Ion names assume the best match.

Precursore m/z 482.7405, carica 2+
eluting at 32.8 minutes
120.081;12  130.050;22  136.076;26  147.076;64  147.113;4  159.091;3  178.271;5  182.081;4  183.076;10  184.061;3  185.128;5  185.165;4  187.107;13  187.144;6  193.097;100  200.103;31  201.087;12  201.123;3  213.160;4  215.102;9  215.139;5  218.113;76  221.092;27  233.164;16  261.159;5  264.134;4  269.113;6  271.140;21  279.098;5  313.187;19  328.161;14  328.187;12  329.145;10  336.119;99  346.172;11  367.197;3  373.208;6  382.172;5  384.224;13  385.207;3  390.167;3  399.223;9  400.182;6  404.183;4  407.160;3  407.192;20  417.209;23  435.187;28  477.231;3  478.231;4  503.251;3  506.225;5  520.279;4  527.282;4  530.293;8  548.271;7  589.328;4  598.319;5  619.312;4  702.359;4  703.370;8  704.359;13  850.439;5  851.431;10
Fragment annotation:
* 130.050 = y1-NH3
* 136.076 = imm. Y
* 147.076 = y1
* 185.128 = int. IA
* 185.165 = int. VI-CO
* 187.107 = int. DV-CO
* 193.097 = a2
* 200.103 = y2-H2O
* 201.087 = y2-NH3
* 213.160 = int. VI
* 215.102 = int. DV
* 218.113 = y2
* 221.092 = b2
* 271.140 = int. AQA
* 279.098 = int. YD
* 313.187 = int. IAQ
* 328.161 = y3-H2O
* 328.187 = int. DVI
* 329.145 = y3-NH3
* 336.119 = b3
* 346.172 = y3
* 384.224 = int. IAQA
* 399.223 = int. DVIA
* 400.182 = y4-NH3
* 407.192 = a4
* 417.209 = y4
* 435.187 = b4
* 520.279 = a5
* 530.293 = y5
* 548.271 = b5
* 619.312 = b6
Proposed peptide: GYDVIAQAQ - confident
Modified residues: none
Mass error: +0.3 ppm
Backbone bonds with an ion: 7 of 8
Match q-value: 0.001
Observed mass: 963.466 Da
Specificity: one end was not made by the enzyme
Stretches of unproven order: G1-Y2

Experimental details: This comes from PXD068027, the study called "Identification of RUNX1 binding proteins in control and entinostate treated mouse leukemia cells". Species: Mus musculus. Experimental condition: strain: CM+ leukemia cells (Cbfb+/56M, Mx1-Cre+), mixed C57BL/6;129S background; material: leukemia cells, nuclear lysate; health: acute myeloid leukemia; treatment: vehicle (DMSO); time: 24 h; extract: anti-RUNX1 immunoprecipitation. The protein sample was treated with trypsin for digestion. The spectra come from Orbitrap Fusion Lumos, and fragmentation was by HCD.